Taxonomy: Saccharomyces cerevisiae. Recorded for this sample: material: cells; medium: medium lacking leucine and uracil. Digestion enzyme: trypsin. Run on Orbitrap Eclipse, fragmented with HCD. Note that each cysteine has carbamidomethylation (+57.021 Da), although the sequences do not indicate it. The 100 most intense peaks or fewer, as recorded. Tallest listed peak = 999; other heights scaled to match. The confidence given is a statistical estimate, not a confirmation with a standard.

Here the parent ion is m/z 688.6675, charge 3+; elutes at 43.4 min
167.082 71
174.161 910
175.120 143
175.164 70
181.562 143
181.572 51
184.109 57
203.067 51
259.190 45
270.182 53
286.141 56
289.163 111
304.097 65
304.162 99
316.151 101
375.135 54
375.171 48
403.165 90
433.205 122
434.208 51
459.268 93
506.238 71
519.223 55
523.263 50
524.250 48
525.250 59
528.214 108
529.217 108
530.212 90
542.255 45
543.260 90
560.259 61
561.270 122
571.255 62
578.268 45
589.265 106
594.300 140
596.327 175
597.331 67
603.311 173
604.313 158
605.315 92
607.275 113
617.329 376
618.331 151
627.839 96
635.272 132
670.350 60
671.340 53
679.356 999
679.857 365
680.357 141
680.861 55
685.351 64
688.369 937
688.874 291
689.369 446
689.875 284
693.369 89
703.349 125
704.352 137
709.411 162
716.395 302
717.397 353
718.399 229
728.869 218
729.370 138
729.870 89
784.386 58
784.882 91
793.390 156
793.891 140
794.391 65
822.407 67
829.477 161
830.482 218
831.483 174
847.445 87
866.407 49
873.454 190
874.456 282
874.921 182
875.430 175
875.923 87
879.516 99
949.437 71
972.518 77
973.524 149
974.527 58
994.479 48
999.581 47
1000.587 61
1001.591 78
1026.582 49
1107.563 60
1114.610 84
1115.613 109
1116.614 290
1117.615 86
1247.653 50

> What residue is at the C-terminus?
Arginine [R].

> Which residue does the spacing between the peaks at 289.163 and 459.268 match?
The match is lysine (K) with acetylation: gap 170.105, residue mass 170.106.

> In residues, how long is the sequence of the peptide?
17 residues.

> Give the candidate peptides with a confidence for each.
SDIYESDNNFK(ac)LHK(ac)GGR
Confidence: highly likely, 90%
Other contenders: none

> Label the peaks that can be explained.
175.120 y1, 203.067 b2, 289.163 y3, 316.151 b3, 459.268 y4, 596.327 y5, 597.331 y5 isotope, 627.839 y10++, 685.351 y11++, 709.411 y6, 728.869 y12++, 729.370 y12++ isotope, 729.870 y12++ 2nd isotope, 784.386 y13-H2O++, 784.882 y13-NH3++, 793.390 y13++, 793.891 y13++ isotope, 794.391 y13++ 2nd isotope, 866.407 y14-NH3++, 874.921 y14++, 875.430 y14++ isotope, 879.516 y7, 1026.582 y8